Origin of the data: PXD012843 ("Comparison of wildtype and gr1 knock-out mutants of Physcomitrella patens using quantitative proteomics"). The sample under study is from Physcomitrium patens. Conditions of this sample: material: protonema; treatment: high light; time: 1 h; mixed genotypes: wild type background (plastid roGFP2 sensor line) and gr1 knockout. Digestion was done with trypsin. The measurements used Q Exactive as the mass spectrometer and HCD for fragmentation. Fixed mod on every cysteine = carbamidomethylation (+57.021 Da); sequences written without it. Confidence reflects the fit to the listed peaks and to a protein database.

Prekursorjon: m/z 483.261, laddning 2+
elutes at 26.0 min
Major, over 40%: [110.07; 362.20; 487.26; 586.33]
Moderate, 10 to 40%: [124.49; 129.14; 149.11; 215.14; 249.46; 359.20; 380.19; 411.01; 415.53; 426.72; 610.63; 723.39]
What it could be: {"IEHVQPSR": "high, 99%"}
Calculated monoisotopic mass: 964.5090 Da
Share of listed intensity explained: 79%
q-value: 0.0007
Neutral mass: 964.507 Da
Ion assignments: y3 (359.20) | y4 (487.26) | y5 (586.33) | y6 (723.39) | y6++ (362.20) | y7++ (426.72) | b3 (380.19) | a2 (215.14) | immonium H (110.07)